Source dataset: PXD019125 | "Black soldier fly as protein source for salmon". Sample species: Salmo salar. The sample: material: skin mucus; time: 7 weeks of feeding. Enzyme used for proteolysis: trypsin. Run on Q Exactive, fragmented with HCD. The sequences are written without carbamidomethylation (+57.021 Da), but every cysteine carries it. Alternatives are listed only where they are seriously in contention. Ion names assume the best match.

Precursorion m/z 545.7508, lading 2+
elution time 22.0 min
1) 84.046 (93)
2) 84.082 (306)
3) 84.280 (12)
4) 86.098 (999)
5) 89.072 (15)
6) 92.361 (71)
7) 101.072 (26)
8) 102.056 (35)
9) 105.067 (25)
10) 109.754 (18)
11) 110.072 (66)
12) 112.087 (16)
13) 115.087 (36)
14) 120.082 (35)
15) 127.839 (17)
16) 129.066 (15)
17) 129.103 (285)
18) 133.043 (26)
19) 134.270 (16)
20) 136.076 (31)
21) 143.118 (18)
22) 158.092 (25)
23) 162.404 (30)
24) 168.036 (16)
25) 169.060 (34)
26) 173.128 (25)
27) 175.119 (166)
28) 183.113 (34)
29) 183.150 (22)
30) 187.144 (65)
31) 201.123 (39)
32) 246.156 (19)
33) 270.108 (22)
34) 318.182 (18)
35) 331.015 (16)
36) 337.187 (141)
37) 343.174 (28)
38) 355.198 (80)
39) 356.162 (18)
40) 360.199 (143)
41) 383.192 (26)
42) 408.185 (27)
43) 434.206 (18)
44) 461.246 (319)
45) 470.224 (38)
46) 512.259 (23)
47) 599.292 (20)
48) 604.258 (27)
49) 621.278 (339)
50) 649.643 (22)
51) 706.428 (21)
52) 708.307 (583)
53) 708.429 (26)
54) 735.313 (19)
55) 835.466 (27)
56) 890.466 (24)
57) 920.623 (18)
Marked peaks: {"175.119": "y1+ +R", "246.156": "y2+ +A", "360.199": "y4+ +GG", "461.246": "y5+ +T", "621.278": "y6+ +C", "708.307": "y7+ +S", "169.060": "b2+ +(-17.03)-QG", "270.108": "b3+ +T", "383.192": "b4+ +L", "470.224": "b5+ +S", "158.092": "y1-NH3+", "343.174": "y4-NH3+", "84.046": "a1+", "355.198": "a4+", "129.066": "internal GA", "173.128": "internal LS-CO", "183.113": "internal LS-H2O", "201.123": "internal LS", "86.098": "immonium L/I", "101.072": "immonium Q", "112.087": "immonium R-NH3", "133.043": "immonium C(cam)"}
Hits:
1. (-17.03)-QGTLSCTGGAR (very high, 99%)
Modifications: cyclisation to pyroglutamate on the N-terminus
Formula: C42H71N15O17S
Precursor error: -0.2 ppm
Backbone bonds with an ion: 8 of 10
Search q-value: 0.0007
Neutral mass: 1089.487 Da
Order not fixed by the main ion series: Q1-G2